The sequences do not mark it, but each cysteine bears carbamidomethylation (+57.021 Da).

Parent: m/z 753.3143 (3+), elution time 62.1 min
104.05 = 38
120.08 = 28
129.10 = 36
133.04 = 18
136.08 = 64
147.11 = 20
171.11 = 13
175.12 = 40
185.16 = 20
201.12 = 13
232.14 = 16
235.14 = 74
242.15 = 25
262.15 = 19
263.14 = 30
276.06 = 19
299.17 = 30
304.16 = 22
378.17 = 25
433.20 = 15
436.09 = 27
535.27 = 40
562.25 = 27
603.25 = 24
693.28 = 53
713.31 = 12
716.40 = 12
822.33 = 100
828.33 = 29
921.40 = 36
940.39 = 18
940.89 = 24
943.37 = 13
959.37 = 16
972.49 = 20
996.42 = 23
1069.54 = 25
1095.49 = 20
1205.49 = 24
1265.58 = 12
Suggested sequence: VYDPKNEEDDMVEMEEER as its M+1 isotope
Confidence: 0.90
Formula: C92H141N23O39S2 | Calculated mass: 2255.9198 Da | Matched intensity: 56% | Source protein: Nucleobindin-2 (NUCB2, P80303) | Protein positions: 277-294 | Protein's organism: Homo sapiens | Measured neutral mass: 2256.921 Da (M+1 peak) | Residues the ladder does not order: V1-Y2, P4-D10
Peaks accounted for:
  175.12 y1+
  304.16 y2+
  433.20 y3+
  562.25 y4+
  693.28 y5+
  822.33 y6+
  921.40 y7+
  940.39 y15++
  263.14 b2+
  378.17 b3+
  1205.49 b10+
  603.25 b10++
  235.14 a2+
  713.31 int(PKNEED)
  104.05 imm(M)
  136.08 imm(Y)
  940.89 y15++ 13C

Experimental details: The origin of the sample is Homo sapiens. Digestion was done with trypsin. The peptide ions were fragmented by HCD.